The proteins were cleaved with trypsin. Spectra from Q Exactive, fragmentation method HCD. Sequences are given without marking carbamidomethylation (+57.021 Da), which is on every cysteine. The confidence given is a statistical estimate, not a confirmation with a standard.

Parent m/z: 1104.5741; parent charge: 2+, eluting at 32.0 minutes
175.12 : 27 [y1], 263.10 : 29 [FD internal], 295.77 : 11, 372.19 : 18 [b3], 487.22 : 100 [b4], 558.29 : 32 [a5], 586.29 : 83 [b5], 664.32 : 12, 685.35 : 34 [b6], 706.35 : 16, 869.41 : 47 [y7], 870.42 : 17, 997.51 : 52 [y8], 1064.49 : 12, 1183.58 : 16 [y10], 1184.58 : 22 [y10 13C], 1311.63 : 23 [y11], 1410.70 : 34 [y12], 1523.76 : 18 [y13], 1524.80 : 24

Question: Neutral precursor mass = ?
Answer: With 1.00728 as the proton mass, (m/z − 1.00728) × 2 = 2207.134 Da.

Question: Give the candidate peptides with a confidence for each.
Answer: [Gln->pyro-Glu]-QLFDVVIVQADKPSFFTDR
Certainty: confident
Close rivals: n/a

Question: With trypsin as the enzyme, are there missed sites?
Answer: None were missed.

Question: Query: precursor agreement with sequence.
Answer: The calculated m/z is 1104.5704, so the error is +3.3 ppm.

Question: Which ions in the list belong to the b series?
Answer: b3, b4, b5 and b6.

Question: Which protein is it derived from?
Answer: 5'-nucleotidase domain-containing protein 2 (NT5DC2, Q9H857), residues 289 to 307.